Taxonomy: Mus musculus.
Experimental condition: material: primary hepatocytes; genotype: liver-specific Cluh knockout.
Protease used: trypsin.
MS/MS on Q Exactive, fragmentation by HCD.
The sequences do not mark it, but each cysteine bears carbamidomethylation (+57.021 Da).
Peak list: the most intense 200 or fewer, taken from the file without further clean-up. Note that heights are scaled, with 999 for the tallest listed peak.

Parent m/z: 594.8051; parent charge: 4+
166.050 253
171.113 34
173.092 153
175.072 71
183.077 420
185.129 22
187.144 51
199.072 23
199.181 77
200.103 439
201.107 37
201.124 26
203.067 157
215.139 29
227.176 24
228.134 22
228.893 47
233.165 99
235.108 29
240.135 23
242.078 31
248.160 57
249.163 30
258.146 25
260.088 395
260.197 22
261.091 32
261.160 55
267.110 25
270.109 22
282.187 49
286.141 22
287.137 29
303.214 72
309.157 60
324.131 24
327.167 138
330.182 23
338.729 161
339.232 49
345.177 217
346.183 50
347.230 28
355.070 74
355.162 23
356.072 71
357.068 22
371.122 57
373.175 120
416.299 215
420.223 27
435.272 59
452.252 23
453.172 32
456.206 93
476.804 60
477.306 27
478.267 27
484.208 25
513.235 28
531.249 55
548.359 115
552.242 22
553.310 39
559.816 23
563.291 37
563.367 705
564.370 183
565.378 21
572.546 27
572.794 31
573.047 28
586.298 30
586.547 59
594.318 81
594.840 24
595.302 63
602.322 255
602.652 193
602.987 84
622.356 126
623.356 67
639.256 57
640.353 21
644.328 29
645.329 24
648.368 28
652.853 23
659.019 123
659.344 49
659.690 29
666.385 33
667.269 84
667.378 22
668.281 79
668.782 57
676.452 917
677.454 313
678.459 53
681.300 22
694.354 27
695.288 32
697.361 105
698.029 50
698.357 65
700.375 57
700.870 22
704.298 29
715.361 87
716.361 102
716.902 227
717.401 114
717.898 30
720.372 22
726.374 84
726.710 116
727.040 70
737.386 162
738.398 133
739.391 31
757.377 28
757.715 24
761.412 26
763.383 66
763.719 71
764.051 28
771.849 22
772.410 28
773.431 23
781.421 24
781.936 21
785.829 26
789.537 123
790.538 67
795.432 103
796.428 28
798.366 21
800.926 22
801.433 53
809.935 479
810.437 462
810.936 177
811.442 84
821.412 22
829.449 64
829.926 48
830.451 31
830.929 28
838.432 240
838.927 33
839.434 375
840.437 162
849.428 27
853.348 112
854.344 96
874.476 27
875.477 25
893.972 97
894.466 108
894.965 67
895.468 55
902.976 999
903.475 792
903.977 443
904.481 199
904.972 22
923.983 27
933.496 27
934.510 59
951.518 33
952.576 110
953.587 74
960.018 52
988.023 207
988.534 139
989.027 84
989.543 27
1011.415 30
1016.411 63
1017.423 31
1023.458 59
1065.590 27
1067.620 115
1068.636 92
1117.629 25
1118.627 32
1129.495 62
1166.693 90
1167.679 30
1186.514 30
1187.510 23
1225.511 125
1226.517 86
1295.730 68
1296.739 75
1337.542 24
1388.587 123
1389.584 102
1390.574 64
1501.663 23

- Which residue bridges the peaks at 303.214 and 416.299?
  The difference is 113.085, which corresponds to leucine or isoleucine (L/I), residue mass 113.084.

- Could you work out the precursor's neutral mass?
  2375.191 Da; that is (m/z − 1.00728) times 4.

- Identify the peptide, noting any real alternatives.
    AQSDGIWGEHEVDYILFLRK (very high)

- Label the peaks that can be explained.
  y14²⁺ 902.98 | y5 676.45 | y14²⁺ iso1 903.48 | y4 563.37 | y13²⁺ 809.94 | y13²⁺ iso1 810.44 | y14²⁺ iso2 903.98 | b2 200.10 | b2-NH3 183.08 | int SDG 260.09 | y5 iso1 677.45 | y14³⁺ 602.32 | y11²⁺ 716.90 | y3 416.30 | y16²⁺ 988.02 | y14²⁺ iso3 904.48 | y14³⁺ iso1 602.65 | y4 iso1 564.37 | y13²⁺ iso2 810.94 | y5²⁺ 338.73 | int SD 203.07 | y16³⁺ 659.02 | y6 789.54 | int SDGI 373.18 | y18³⁺ iso1 726.71 | y8 1067.62 | y11²⁺ iso1 717.40 | y14-H2O²⁺ iso1 894.47 | y17³⁺ 697.36 | int LF-CO 233.17 | y14-H2O²⁺ 893.97 | y9 1166.69 | y13²⁺ iso3 811.44 | y18³⁺ 726.37 | y14³⁺ iso2 602.99 | int IL-CO 199.18 | y10 iso1 1296.74 | y2 303.21 | int SD-CO 175.07 | y18³⁺ iso2 727.04 | y10 1295.73 | y6 iso1 790.54 | y14-H2O²⁺ iso2 894.97 | y7²⁺ 476.80 | int LF 261.16 | y14-H2O²⁺ iso3 895.47 | y5 iso2 678.46 | y4²⁺ 282.19 | y5²⁺ iso1 339.23 | b2 iso1 201.11 | int GI 171.11 | int SDG iso1 261.09 | int GEHE 453.17 | int SDG-H2O 242.08 | y11²⁺ iso2 717.90 | b13-NH3²⁺ 704.30 | b3 287.14 | y12-H2O²⁺ 772.41 | y10²⁺ 648.37 | y11³⁺ 478.27 | y7²⁺ iso1 477.31 | b14-NH3²⁺ 785.83 | int EH 267.11 | int IL 227.18 | int GEH 324.13 | y12²⁺ 781.42 | int DGI 286.14 | y13-H2O²⁺ 800.93 | b3-NH3 270.11 | y4 iso2 565.38

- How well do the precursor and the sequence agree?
  With a calculated m/z of 594.8050, the error comes to +0.1 ppm.

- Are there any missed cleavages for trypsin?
  After R19; 1 in total.